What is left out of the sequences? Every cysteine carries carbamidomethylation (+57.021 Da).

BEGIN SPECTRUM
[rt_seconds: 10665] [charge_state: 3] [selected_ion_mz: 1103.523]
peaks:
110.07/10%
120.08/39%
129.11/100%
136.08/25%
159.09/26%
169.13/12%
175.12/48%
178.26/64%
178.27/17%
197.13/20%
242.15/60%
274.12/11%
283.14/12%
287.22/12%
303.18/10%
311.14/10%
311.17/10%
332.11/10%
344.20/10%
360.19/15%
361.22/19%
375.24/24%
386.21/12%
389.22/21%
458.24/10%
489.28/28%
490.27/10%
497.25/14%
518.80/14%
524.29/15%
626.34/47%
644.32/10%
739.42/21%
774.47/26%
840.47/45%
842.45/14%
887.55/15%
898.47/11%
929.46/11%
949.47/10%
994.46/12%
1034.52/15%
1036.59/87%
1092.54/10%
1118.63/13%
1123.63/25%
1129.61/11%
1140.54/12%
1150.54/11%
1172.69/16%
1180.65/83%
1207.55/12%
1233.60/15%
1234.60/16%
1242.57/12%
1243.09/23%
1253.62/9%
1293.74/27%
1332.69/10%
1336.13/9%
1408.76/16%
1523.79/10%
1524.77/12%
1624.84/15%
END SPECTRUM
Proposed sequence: AGLFYSWWDDGLSGETDDIGSPVTLHNSIR (60%) or AGLFYSWWDDGLSGETDDIGSPVTLHNSLR (35%)
Leucine and isoleucine cannot be told apart here.
Neutral mass: 3307.547 Da
Peak identities for the first candidate:
- immonium H, 110.07
- immonium F, 120.08
- immonium Y, 136.08
- immonium W, 159.09
- int. PV-CO, 169.13
- y1, 175.12
- int. PV, 197.13
- b3, 242.15
- int. SW, 274.12
- int. FY-CO, 283.14
- int. FY, 311.14
- int. TDD, 332.11
- a4, 361.22
- y3, 375.24
- b4, 389.22
- y4, 489.28
- y9 2+, 518.80
- y5, 626.34
- y6, 739.42
- y7, 840.47
- y18 2+, 949.47
- y20 2+, 1034.52
- y9, 1036.59
- y10, 1123.63
- y22-H2O 2+, 1140.54
- y11, 1180.65
- y12, 1293.74
- y13, 1408.76
- y14, 1523.79
- y15, 1624.84

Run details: Sample species: Rhizobium etli CFN 42. Sample details: strain: CFN42; material: free-living cells; setting: free-living culture; time: 6 h growth; medium: minimal medium with ammonium chloride and succinate. The digest was prepared with trypsin. Spectra were acquired by HCD fragmentation; the instrument was LTQ.